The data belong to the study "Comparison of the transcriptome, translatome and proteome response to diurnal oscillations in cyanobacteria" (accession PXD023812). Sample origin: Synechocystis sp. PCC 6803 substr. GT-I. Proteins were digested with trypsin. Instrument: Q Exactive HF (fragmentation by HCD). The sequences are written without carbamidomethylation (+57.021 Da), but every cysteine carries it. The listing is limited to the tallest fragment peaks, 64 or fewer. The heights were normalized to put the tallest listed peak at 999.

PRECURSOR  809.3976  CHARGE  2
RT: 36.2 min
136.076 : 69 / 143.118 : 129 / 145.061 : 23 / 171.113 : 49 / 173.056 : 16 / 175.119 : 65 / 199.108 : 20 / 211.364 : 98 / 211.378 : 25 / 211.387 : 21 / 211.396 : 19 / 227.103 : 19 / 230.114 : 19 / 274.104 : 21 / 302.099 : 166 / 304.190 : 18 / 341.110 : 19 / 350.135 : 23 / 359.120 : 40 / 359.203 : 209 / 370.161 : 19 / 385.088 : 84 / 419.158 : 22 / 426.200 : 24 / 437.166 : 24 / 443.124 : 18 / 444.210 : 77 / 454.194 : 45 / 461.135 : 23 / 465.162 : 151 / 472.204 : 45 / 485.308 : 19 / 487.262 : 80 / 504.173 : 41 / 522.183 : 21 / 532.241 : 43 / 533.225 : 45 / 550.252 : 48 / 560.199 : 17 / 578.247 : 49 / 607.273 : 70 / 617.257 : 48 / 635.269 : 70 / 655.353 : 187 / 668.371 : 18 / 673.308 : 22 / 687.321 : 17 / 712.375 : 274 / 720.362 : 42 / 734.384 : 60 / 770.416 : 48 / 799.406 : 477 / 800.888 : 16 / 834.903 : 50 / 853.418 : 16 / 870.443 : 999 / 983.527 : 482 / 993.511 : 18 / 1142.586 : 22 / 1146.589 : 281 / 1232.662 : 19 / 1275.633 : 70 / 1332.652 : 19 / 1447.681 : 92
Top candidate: GLN[+0.9840]GEYIASGPAGAPSR
Probability: 99%
Formula: C69H108N20O25 | Calculated mass: 1616.7794 Da | Mass error: +0.7 ppm | Matched intensity: 79% | Taxon: Synechocystis sp. | Order not shown by the fragments: G1-L2, P11-A12, G13-A14, P15-S16
What each peak is:
175.119 → y1
359.203 → y3
487.262 → y5
655.353 → y7
712.375 → y8
799.406 → y9
870.443 → y10
983.527 → y11
1146.589 → y12
1275.633 → y13
1332.652 → y14
1447.681 → y15
171.113 → b2
472.204 → b5
635.269 → b6
853.418 → y10-NH3
454.194 → b5-H2O
617.257 → b6-H2O
143.118 → a2
444.210 → a5
607.273 → a6
800.888 → precursor-NH3(2+)
145.061 → int. SG
173.056 → int. N[+0.9840]G
302.099 → int. N[+0.9840]GE
350.135 → int. GEY
465.162 → int. N[+0.9840]GEY
136.076 → immonium Y